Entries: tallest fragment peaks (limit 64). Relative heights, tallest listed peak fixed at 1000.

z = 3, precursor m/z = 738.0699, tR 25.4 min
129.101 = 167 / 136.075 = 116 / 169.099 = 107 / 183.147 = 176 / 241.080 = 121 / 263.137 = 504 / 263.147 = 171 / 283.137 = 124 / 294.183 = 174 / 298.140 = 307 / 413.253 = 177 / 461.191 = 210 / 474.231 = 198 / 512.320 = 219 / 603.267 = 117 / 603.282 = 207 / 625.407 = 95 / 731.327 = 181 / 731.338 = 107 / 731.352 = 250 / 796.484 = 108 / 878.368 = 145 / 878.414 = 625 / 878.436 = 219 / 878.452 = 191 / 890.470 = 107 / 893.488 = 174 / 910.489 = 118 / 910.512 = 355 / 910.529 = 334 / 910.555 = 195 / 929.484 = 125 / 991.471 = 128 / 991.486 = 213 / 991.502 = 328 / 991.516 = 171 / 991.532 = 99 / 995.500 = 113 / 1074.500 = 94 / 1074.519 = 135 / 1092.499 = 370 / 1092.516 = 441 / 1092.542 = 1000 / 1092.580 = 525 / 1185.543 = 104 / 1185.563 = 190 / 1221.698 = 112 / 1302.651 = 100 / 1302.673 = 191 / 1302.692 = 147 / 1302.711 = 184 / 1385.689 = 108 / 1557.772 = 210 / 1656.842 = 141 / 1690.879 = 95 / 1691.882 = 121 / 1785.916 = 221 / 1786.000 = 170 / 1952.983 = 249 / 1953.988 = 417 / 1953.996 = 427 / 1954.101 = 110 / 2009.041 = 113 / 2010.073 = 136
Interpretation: NGKLVINGNPITIFQERDPS [99%]
Elemental formula: C97H158N28O31
Calculated monoisotopic mass: 2211.1648 Da
Precursor error: +10.4 ppm
Intensity explained: 31%
Cleavages seen: 12 of 19
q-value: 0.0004
From protein: Glyceraldehyde-3-phosphate dehydrogenase (GAPDH, P04406)
Order not fixed by the main ion series: N1-L4, N7-G8, P10-I11, R17-D18, P19-S20
Peak assignments: 283.137 = b3-NH3, 413.253 = b4, 474.231 = y4, 512.320 = b5, 603.267 = y5, 625.407 = b6, 731.327 = y6, 796.484 = b8, 878.414 = y7, 893.488 = b9-NH3, 910.512 = b9, 991.486 = y8, 1074.519 = y9-H2O, 1092.542 = y9, 1221.698 = b12, 1302.673 = y11, 2010.073 = b18
Probably co-isolated: EEPAEVTATVLASRDDHGAPF/3 at m/z 738.03, with 263.137 = y2, 1185.563 = y11, 1385.689 = y13, 1557.772 = y15, 1656.842 = y16, 1953.988 = y19

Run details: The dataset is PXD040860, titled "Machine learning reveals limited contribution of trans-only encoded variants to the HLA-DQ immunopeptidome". The sample was obtained from Homo sapiens. Experimental condition: run type: fraction series; strain: IHW09060; material: HLA-homozygous B lymphoblastoid cells; medium: RPMI with 15% fetal bovine serum and sodium pyruvate; extract: HLA-DQ-bound peptides (SPVL3 antibody affinity eluate); fraction: RP-HPLC fraction 23. The samples were not digested with a protease. Source instrument: TripleTOF 5600.